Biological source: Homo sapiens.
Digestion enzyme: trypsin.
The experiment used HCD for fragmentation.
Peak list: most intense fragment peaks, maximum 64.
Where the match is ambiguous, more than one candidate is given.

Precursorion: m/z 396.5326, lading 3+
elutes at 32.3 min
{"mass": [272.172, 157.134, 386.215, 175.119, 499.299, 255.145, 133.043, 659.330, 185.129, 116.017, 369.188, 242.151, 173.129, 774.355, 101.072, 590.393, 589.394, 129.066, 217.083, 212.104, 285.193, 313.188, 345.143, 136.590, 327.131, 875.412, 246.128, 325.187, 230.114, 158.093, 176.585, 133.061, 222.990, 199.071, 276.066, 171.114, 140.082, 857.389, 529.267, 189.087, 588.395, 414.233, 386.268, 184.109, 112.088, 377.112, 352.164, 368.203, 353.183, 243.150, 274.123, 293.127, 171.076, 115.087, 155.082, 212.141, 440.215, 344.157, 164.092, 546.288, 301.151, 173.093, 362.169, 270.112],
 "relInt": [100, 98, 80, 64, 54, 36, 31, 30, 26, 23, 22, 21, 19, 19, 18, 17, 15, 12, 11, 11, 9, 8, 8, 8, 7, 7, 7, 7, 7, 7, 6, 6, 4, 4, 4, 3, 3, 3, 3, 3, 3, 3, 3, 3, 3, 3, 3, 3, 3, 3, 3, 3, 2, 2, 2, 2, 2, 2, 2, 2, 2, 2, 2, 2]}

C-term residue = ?
Arginine, R.

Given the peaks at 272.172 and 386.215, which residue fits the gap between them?
Gap of 114.043 observed, consistent with residue mass 114.043 for asparagine (N).

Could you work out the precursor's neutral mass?
1186.576 Da, the result of (m/z minus 1.00728) times 3.

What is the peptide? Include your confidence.
ALGATDC[Carbamidomethyl]LNPR (confidence 0.99)

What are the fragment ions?
y1 (175.12), y2 (272.17), y2^2 (136.59), y3 (386.22), y4 (499.30), y5 (659.33), y6 (774.36), y7 (875.41), b2 (185.13), b3 (242.15), b4 (313.19), b5 (414.23), b6 (529.27), y1-17 (158.09), y2-17 (255.15), y3-18 (368.20), y3-17 (369.19), y7-18 (857.39), a2 (157.13), a4 (285.19), int GA-28 (101.07), int GA (129.07), int AT-18 (155.08), int LG (171.11), int AT (173.09), int NP-28 (184.11), int TD-28 (189.09), int TD-18 (199.07), int NP (212.10), int TD (217.08), int GAT (230.11), int C[Carbamidomethyl]L-28 (246.13), int C[Carbamidomethyl]L (274.12), int DC[Carbamidomethyl] (276.07), int LNP (325.19), int GATD (345.14), int TDC[Carbamidomethyl] (377.11), R-17 immonium (112.09), C(cam) immonium (133.04)

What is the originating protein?
All-trans-retinol dehydrogenase [NAD(+)] ADH4 (ADH4, P08319), residues 240 to 250.

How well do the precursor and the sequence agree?
Taking 396.5328 as the calculated m/z, the error equals -0.4 ppm.

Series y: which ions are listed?
y1, y2, y3, y4, y5, y6 and y7.